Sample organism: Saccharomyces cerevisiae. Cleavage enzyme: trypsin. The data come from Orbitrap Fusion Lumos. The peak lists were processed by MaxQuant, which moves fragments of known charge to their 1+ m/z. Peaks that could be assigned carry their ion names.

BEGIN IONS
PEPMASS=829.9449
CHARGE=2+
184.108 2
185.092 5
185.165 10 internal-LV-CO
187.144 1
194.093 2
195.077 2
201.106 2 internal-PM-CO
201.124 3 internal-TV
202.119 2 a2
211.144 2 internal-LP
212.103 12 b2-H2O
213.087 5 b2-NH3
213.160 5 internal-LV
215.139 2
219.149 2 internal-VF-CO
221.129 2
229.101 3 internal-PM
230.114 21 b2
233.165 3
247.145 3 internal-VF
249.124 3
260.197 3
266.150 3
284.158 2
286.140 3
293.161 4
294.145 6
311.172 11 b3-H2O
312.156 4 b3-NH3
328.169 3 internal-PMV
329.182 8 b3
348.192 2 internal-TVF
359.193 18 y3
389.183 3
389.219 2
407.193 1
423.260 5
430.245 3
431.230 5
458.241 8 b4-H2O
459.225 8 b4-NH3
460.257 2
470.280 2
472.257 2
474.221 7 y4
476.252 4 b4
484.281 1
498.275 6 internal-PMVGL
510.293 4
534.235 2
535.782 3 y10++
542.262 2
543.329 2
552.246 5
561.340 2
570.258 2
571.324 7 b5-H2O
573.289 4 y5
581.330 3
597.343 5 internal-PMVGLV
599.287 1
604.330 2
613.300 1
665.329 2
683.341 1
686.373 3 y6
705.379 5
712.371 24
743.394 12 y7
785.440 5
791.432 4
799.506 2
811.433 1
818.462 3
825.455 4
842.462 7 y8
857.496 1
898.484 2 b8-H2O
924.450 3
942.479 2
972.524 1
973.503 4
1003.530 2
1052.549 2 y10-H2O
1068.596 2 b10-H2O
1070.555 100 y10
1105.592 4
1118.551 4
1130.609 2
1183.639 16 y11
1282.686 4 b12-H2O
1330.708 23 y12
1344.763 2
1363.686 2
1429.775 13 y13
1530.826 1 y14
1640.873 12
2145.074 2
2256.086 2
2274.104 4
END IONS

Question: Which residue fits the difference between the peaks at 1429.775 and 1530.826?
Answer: The distance between the peaks is 101.051, which fits the residue mass of threonine (T), 101.048.

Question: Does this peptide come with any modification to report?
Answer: None to report.

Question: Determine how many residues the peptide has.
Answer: The peptide has 15 residues.

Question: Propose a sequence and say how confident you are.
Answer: QTVFLPMVGLVDPDK, 0.99